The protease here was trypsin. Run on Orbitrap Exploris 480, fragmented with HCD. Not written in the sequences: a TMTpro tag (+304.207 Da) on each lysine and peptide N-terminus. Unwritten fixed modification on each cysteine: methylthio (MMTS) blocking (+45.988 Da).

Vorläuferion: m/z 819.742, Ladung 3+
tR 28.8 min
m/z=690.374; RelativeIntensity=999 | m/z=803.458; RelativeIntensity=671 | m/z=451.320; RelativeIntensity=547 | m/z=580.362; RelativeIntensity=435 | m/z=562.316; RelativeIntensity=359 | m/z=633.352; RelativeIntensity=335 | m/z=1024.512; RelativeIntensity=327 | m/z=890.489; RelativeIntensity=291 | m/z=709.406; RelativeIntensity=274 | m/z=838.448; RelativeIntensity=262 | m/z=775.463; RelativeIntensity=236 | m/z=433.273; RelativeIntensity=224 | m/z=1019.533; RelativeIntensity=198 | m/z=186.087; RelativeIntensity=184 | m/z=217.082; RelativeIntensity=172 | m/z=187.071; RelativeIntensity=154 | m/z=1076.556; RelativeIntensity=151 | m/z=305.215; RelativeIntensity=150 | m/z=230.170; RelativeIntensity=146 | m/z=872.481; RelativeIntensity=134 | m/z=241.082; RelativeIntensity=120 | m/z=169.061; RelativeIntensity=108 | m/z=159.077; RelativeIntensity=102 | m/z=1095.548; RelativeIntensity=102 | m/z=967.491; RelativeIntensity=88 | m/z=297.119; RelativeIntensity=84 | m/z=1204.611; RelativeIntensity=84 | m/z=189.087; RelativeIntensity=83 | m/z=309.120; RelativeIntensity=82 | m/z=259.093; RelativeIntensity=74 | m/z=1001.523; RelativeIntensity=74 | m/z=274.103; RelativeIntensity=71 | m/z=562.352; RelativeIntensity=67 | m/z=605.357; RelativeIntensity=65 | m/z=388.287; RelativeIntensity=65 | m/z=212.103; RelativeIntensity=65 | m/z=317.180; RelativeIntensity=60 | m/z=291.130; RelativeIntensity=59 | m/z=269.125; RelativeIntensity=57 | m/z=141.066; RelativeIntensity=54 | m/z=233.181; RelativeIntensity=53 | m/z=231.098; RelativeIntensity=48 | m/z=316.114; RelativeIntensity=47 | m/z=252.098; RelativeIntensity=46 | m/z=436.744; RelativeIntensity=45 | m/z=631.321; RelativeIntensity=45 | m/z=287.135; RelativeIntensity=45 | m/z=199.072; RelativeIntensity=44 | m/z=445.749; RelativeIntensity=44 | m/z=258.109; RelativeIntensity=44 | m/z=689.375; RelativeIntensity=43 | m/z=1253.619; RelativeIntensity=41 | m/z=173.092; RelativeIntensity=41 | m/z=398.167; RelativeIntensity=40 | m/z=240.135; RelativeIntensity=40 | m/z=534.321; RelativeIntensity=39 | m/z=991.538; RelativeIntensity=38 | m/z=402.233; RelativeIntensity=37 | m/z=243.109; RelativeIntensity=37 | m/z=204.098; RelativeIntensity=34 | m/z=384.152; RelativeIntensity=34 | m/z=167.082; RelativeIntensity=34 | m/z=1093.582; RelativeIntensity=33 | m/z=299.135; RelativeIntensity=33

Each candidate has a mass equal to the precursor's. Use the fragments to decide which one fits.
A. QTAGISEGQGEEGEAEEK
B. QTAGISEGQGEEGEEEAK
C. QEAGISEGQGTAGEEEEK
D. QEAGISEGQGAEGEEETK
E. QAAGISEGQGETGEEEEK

QEAGISEGQGTAGEEEEK, listed as C. The matched b and y ions number 9 for A, 7 for B, 17 for C, 11 for D and 7 for E.

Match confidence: almost certain
Labelled peaks:
141.07,internal-GT-H2O
159.08,internal-GT
169.06,internal-EG-H2O
173.09,internal-TA
186.09,internal-GQ
187.07,internal-EG
189.09,internal-SE-CO
199.07,internal-SE-H2O
217.08,internal-SE
231.10,internal-EE-CO
241.08,internal-EE-H2O
243.11,internal-GQG
258.11,internal-EAG
259.09,internal-EE
269.13,internal-QGT-H2O
274.10,internal-SEG
287.14,internal-QGT
305.22,whole tag
316.11,internal-GEE
433.27,b1
451.32,y1
534.32,a2
562.32,b2
562.35,y2-H2O
580.36,y2
605.36,a3
633.35,b3
690.37,b4
709.41,y3
775.46,a5
803.46,b5
838.45,y4
872.48,b6-H2O
890.49,b6
967.49,y5
991.54,a7
1001.52,b7-H2O
1019.53,b7
1024.51,y6
1076.56,b8
1095.55,y7
1204.61,b9
1253.62,y9